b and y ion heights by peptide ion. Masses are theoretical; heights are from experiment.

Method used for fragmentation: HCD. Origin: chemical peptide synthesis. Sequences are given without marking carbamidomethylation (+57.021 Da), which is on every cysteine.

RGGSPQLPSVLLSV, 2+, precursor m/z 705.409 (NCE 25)
m/z 546.812 I 100 "b11²⁺",
m/z 696.379 I 70 "b7",
m/z 1092.616 I 52 "b11",
m/z 603.354 I 42 "b12²⁺",
m/z 979.532 I 41 "b10",
m/z 490.270 I 36 "b10²⁺",
m/z 205.118 I 24 "y2",
m/z 646.870 I 22 "b13²⁺",
m/z 714.440 I 20 "y7",
m/z 1205.700 I 17 "b12",
m/z 318.202 I 14 "y3",
m/z 880.464 I 6 "b9",
m/z 431.286 I 5 "y4",
m/z 358.183 I 2 "b4",
m/z 440.735 I 2 "b9²⁺",
m/z 348.693 I 2 "b7²⁺",
m/z 118.086 I 1 "y1"

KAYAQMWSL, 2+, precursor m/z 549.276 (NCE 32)
m/z 219.134 I 100 "y2",
m/z 132.102 I 56 "y1",
m/z 693.339 I 55 "b6",
m/z 562.298 I 24 "b5",
m/z 879.418 I 21 "b7",
m/z 347.173 I 17 "b6²⁺",
m/z 966.450 I 10 "b8",
m/z 405.213 I 5 "y3",
m/z 363.203 I 5 "b3",
m/z 200.139 I 3 "b2"

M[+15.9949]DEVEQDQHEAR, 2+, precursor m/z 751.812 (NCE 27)
m/z 1012.444 I 100 "y8",
m/z 392.112 I 95 "b3",
m/z 263.070 I 66 "b2",
m/z 883.402 I 59 "y7",
m/z 620.781 I 57 "y10²⁺",
m/z 755.343 I 53 "y6",
m/z 491.181 I 51 "b4",
m/z 246.156 I 46 "y2",
m/z 1111.513 I 42 "y9",
m/z 640.316 I 42 "y5",
m/z 512.258 I 40 "y4",
m/z 375.199 I 34 "y3",
m/z 620.223 I 24 "b5",
m/z 175.119 I 18 "y1",
m/z 556.260 I 17 "y9²⁺",
m/z 1257.469 I 15 "b10",
m/z 863.309 I 14 "b7",
m/z 1240.555 I 11 "y10",
m/z 678.295 I 10 "y11²⁺",
m/z 748.282 I 9 "b6",
m/z 506.726 I 9 "y8²⁺",
m/z 1128.426 I 8 "b9",
m/z 1328.506 I 7 "b11",
m/z 991.367 I 5 "b8",
m/z 1355.582 I 4 "y11",
m/z 442.204 I 2 "y7²⁺"

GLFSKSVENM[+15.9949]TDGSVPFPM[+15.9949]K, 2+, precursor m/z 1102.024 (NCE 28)
m/z 635.322 I 100 "y5",
m/z 391.201 I 73 "y3",
m/z 878.444 I 21 "y8",
m/z 1568.726 I 21 "b15",
m/z 1325.604 I 16 "b12",
m/z 848.451 I 15 "b8",
m/z 620.340 I 9 "b6",
m/z 405.213 I 8 "b4",
m/z 1094.519 I 8 "y10",
m/z 943.437 I 8 "y17²⁺",
m/z 719.409 I 7 "b7",
m/z 1355.597 I 7 "y12",
m/z 1670.740 I 7 "y15",
m/z 538.269 I 5 "y4"

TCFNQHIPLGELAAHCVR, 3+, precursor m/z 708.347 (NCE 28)
m/z 642.314 I 100 "y5",
m/z 611.822 I 94 "y11²⁺",
m/z 1222.636 I 73 "y11",
m/z 901.398 I 68 "b7",
m/z 571.277 I 65 "y4",
m/z 262.086 I 63 "b2",
m/z 713.351 I 56 "y6",
m/z 931.478 I 39 "y16²⁺",
m/z 175.119 I 36 "y1",
m/z 649.303 I 33 "b11²⁺",
m/z 286.142 I 32 "y4²⁺",
m/z 321.661 I 30 "y5²⁺",
m/z 357.179 I 27 "y6²⁺",
m/z 668.364 I 20 "y12²⁺",
m/z 434.218 I 18 "y3",
m/z 413.721 I 14 "y7²⁺",
m/z 736.893 I 13 "y13²⁺",
m/z 1297.599 I 13 "b11",
m/z 506.753 I 13 "y9²⁺",
m/z 955.478 I 12 "y8",
m/z 705.845 I 11 "b12²⁺",
m/z 409.154 I 10 "b3"

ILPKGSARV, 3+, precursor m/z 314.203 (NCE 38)
m/z 489.278 I 100 "y5",
m/z 617.373 I 52 "y6",
m/z 309.190 I 8 "y6²⁺",
m/z 432.257 I 8 "y4",
m/z 714.426 I 5 "y7",
m/z 345.224 I 4 "y3",
m/z 274.187 I 4 "y2",
m/z 357.716 I 3 "y7²⁺"

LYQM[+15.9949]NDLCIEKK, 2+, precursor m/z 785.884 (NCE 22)
m/z 647.810 I 100 "y10²⁺",
m/z 729.342 I 53 "y11²⁺",
m/z 275.208 I 38 "y2",
m/z 790.449 I 34 "y6",
m/z 781.319 I 27 "b6",
m/z 1166.554 I 24 "y9",
m/z 404.250 I 20 "y3",
m/z 1296.560 I 19 "b10",
m/z 405.213 I 18 "b3",
m/z 1019.519 I 17 "y8",
m/z 677.365 I 15 "y5",
m/z 147.113 I 14 "y1",
m/z 277.155 I 14 "b2",
m/z 1294.613 I 13 "y10",
m/z 517.334 I 10 "y4",
m/z 552.249 I 9 "b4",
m/z 905.476 I 8 "y7",
m/z 894.403 I 6 "b7",
m/z 1054.433 I 6 "b8",
m/z 1424.655 I 6 "b11",
m/z 583.781 I 5 "y9²⁺",
m/z 666.292 I 3 "b5"

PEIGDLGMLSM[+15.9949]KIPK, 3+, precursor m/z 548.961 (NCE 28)
m/z 709.891 I 100 "y13²⁺",
m/z 244.166 I 81 "y2",
m/z 227.103 I 65 "b2",
m/z 719.412 I 44 "y6",
m/z 774.412 I 43 "y14²⁺",
m/z 653.349 I 43 "y12²⁺",
m/z 682.341 I 32 "b7",
m/z 512.235 I 28 "b5",
m/z 813.381 I 26 "b8",
m/z 567.325 I 26 "y10²⁺",
m/z 701.359 I 23 "b13²⁺",
m/z 832.496 I 20 "y7",
m/z 416.752 I 14 "y7²⁺",
m/z 340.187 I 14 "b3",
m/z 147.113 I 13 "y1",
m/z 360.210 I 9 "y6²⁺",
m/z 357.250 I 8 "y3",
m/z 482.272 I 8 "y8²⁺",
m/z 632.380 I 8 "y5",
m/z 510.783 I 8 "y9²⁺",
m/z 625.319 I 7 "b6",
m/z 1020.558 I 6 "y9",
m/z 485.345 I 5 "y4",
m/z 926.465 I 5 "b9",
m/z 644.817 I 5 "b12²⁺",
m/z 963.537 I 4 "y8",
m/z 624.838 I 4 "y11²⁺",
m/z 1288.628 I 3 "b12",
m/z 1305.691 I 3 "y12",
m/z 1160.533 I 3 "b11",
m/z 749.886 I 3 "b14²⁺",
m/z 397.208 I 2 "b4",
m/z 1013.497 I 1 "b10",
m/z 316.694 I 1 "y5²⁺"

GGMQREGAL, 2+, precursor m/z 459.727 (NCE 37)
m/z 132.102 I 100 "y1",
m/z 673.363 I 100 "y6",
m/z 545.304 I 58 "y5",
m/z 716.314 I 44 "b7",
m/z 787.352 I 32 "b8",
m/z 530.250 I 25 "b5",
m/z 804.403 I 24 "y7",
m/z 203.139 I 21 "y2",
m/z 659.293 I 19 "b6",
m/z 115.050 I 13 "b2",
m/z 246.091 I 7 "b3",
m/z 374.149 I 4 "b4",
m/z 389.203 I 2 "y4",
m/z 260.160 I 1 "y3",
m/z 265.629 I 1 "b5²⁺",
m/z 394.179 I 1 "b8²⁺",
m/z 861.425 I 1 "y8"

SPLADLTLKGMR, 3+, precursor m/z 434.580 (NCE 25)
m/z 559.324 I 100 "y10²⁺",
m/z 502.781 I 80 "y9²⁺",
m/z 467.263 I 19 "y8²⁺",
m/z 185.092 I 18 "b2",
m/z 409.749 I 18 "y7²⁺",
m/z 607.850 I 14 "y11²⁺",
m/z 363.181 I 14 "y3",
m/z 491.276 I 11 "y4",
m/z 705.408 I 8 "y6",
m/z 604.360 I 7 "y5",
m/z 298.176 I 5 "b3",
m/z 353.207 I 4 "y6²⁺",
m/z 933.519 I 4 "y8",
m/z 175.119 I 3 "y1",
m/z 818.492 I 2 "y7",
m/z 484.240 I 2 "b5",
m/z 246.142 I 2 "y4²⁺",
m/z 1004.556 I 2 "y9",
m/z 302.684 I 2 "y5²⁺",
m/z 369.213 I 2 "b4",
m/z 564.310 I 1 "b11²⁺",
m/z 597.324 I 1 "b6",
m/z 698.372 I 1 "b7",
m/z 306.159 I 1 "y2"

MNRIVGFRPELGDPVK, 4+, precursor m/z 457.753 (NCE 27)
m/z 566.321 I 100 "y15³⁺",
m/z 607.830 I 86 "y11²⁺",
m/z 343.234 I 48 "y3",
m/z 657.361 I 23 "b11²⁺",
m/z 657.364 I 23 "y12²⁺",
m/z 515.276 I 21 "b4",
m/z 515.282 I 21 "y5",
m/z 147.113 I 17 "y1",
m/z 600.819 I 15 "b10²⁺",
m/z 579.319 I 14 "y10²⁺",
m/z 743.385 I 12 "b13²⁺",
m/z 458.261 I 11 "y4",
m/z 402.192 I 9 "b3",
m/z 685.872 I 8 "b12²⁺",
m/z 457.584 I 6 "b12³⁺",
m/z 258.142 I 6 "b4²⁺",
m/z 258.145 I 6 "y5²⁺",
m/z 528.307 I 5 "y14³⁺",
m/z 307.676 I 3 "b5²⁺",
m/z 495.926 I 3 "b13³⁺",
m/z 246.181 I 3 "y2",
m/z 791.912 I 2 "b14²⁺",
m/z 201.600 I 2 "b3²⁺",
m/z 614.344 I 1 "b5",
m/z 628.366 I 1 "y6",
m/z 487.771 I 1 "b8²⁺",
m/z 854.462 I 1 "y8",
m/z 438.576 I 1 "b11³⁺",
m/z 438.579 I 1 "y12³⁺",
m/z 246.091 I 1 "b2",
m/z 400.882 I 1 "b10³⁺",
m/z 172.121 I 1 "y3²⁺",
m/z 713.906 I 1 "y13²⁺",
m/z 505.785 I 1 "y9²⁺",
m/z 671.366 I 1 "b6"

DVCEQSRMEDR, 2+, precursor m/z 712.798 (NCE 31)
m/z 655.285 I 100 "y10²⁺",
m/z 175.119 I 52 "y1",
m/z 290.146 I 38 "y2",
m/z 1250.478 I 35 "b10",
m/z 1135.451 I 27 "b9",
m/z 461.214 I 15 "y7²⁺",
m/z 605.751 I 7 "y9²⁺",
m/z 375.133 I 7 "b3",
m/z 550.229 I 7 "y4",
m/z 215.103 I 6 "b2",
m/z 875.368 I 5 "b7",
m/z 419.188 I 3 "y3",
m/z 1006.408 I 3 "b8",
m/z 525.735 I 2 "y8²⁺",
m/z 504.176 I 2 "b4",
m/z 632.234 I 1 "b5",
m/z 397.185 I 1 "y6²⁺",
m/z 793.362 I 1 "y6"

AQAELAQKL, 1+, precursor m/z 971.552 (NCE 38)
m/z 200.103 I 100 "b2",
m/z 271.140 I 61 "b3",
m/z 400.183 I 31 "b4",
m/z 260.197 I 25 "y2",
m/z 513.267 I 12 "b5",
m/z 459.293 I 8 "y4",
m/z 584.304 I 5 "b6"

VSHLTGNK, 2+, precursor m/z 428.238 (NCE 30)
m/z 335.188 I 100 "y6²⁺",
m/z 378.704 I 72 "y7²⁺",
m/z 532.309 I 48 "y5",
m/z 419.225 I 44 "y4",
m/z 147.113 I 29 "y1",
m/z 324.167 I 28 "b3",
m/z 756.400 I 27 "y7",
m/z 669.368 I 22 "y6",
m/z 318.177 I 15 "y3",
m/z 437.251 I 10 "b4",
m/z 187.108 I 9 "b2",
m/z 261.156 I 7 "y2",
m/z 709.363 I 6 "b7",
m/z 538.298 I 5 "b5",
m/z 595.320 I 4 "b6"